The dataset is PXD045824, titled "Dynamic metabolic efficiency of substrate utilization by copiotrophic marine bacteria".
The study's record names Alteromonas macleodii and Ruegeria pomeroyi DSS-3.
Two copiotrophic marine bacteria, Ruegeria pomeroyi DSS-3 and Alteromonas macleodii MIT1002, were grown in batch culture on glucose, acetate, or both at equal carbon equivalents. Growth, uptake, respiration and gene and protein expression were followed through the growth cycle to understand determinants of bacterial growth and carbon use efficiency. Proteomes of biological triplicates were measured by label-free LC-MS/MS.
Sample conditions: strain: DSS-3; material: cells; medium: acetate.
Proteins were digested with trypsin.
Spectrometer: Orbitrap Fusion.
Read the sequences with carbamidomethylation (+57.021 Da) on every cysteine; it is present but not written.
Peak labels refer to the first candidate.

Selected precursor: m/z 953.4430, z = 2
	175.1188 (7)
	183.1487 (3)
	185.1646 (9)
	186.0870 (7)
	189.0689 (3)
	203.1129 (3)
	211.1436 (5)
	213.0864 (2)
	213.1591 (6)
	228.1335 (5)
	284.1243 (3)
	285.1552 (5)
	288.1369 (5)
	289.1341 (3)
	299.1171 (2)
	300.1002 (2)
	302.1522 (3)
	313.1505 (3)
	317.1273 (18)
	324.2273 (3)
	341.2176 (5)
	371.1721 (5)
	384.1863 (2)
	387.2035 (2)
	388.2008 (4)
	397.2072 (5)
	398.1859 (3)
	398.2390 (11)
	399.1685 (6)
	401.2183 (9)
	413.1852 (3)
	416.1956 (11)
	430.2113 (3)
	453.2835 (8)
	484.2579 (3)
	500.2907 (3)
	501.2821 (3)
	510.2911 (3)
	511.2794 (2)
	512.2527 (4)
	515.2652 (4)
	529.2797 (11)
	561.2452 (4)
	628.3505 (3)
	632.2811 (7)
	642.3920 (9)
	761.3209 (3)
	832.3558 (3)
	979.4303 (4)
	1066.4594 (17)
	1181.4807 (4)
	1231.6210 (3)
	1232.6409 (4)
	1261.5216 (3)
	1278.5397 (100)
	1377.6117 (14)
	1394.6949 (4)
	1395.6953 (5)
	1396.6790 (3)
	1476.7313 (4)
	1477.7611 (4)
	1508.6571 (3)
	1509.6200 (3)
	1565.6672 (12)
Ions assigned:
1278.5397,y11
317.1273,internal-QGM
1066.4594,y9
1377.6117,y12
1565.6672,y14
529.2797,b5
416.1956,internal-VQGM
398.2390,b4
401.2183,y3
185.1646,a2
632.2811,y5
175.1188,y1
186.0870,internal-QG
213.1591,b2
228.1335,internal-VQ
288.1369,internal-GMV
341.2176,b3
285.1552,internal-VQG
512.2527,b5-NH3
979.4303,y8
561.2452,y4
1181.4807,y10
1508.6571,y13
832.3558,y7
501.2821,a5
1261.5216,y11-NH3
628.3505,b6
761.3209,y6
189.0689,internal-GM
384.1863,y3-NH3
213.0864,internal-PD
Proposed peptides:
1) IVQGMVPDSFAEACPER (confidence 0.99)
Chemical formula: C81H128N22O27S2; Calculated mass: 1904.8761 Da; Mass error: -2.4 ppm; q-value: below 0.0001; Source protein: Methyltransferase-like protein (SPO3260, Q5LNE5)
Likely interfering peptide: ADPLIYGTGTASDPVTAVR, charge 2, m/z 952.49; its peaks: b3 284.1243, b4 397.2072, b5 510.2911, y6 642.3920, y13 1231.6210, y14 1394.6949